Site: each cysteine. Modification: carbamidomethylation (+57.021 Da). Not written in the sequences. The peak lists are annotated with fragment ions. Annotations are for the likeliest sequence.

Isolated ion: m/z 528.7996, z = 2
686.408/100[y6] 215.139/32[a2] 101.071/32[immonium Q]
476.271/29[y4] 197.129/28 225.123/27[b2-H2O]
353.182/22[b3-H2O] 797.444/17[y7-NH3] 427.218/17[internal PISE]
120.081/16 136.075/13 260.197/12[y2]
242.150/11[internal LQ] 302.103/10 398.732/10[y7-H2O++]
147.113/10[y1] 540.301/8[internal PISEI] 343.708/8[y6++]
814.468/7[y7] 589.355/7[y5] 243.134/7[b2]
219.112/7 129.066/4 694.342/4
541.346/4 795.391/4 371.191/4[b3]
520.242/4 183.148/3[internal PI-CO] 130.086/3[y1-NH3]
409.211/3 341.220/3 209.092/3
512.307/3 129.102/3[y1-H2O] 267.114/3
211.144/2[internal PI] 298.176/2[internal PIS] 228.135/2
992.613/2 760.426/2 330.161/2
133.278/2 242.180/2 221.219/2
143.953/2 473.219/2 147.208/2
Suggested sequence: ELQPISEIK, secure
Modifications: none
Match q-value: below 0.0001
Taxon: Liquorilactobacillus hordei
Measured neutral mass: 1055.585 Da

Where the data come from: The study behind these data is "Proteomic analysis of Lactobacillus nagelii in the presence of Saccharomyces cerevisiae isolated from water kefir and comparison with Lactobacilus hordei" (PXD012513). Experimental condition: organism: Liquorilactobacillus hordei; strain: TMW 1.1822; material: whole culture cells; treatment: none (single culture); time: 10 hour; medium: water kefir medium. Cleaved with trypsin. The instrument in this experiment was Q Exactive HF; ions were fragmented by HCD.